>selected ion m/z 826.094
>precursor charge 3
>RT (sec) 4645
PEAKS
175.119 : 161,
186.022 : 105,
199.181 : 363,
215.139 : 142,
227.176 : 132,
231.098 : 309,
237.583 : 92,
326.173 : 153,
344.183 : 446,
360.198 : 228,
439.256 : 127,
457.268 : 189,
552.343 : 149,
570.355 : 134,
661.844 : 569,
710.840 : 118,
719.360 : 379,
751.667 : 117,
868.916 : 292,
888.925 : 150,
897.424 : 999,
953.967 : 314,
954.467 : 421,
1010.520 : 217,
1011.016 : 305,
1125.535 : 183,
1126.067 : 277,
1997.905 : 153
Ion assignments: 175.119 y1; 199.181 a2; 215.139 int(IT); 227.176 b2; 231.098 int(TE); 326.173 int(ITE-H2O); 344.183 int(ITE); 360.198 y3; 439.256 b4-H2O; 457.268 b4; 552.343 b5-H2O; 570.355 b5; 661.844 y12++; 710.840 y13-NH3++; 719.360 y13++; 868.916 y16++; 888.925 y17-NH3++; 897.424 y17++; 953.967 y18++; 954.467 y18++ isotope; 1010.520 y19++; 1011.016 y19++ isotope
Call: LITELIGSPDDSSLGFLRSDNAR, fairly confident, 90%
PTMs: none
Monoisotopic mass: 2475.2605 Da
Bond coverage: 9 of 22
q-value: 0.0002
Stretches of unproven order: T3-E4, S8-D10, S12-D20, N21-A22

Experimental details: enzyme=trypsin. Instrument and fragmentation method: Q Exactive, HCD.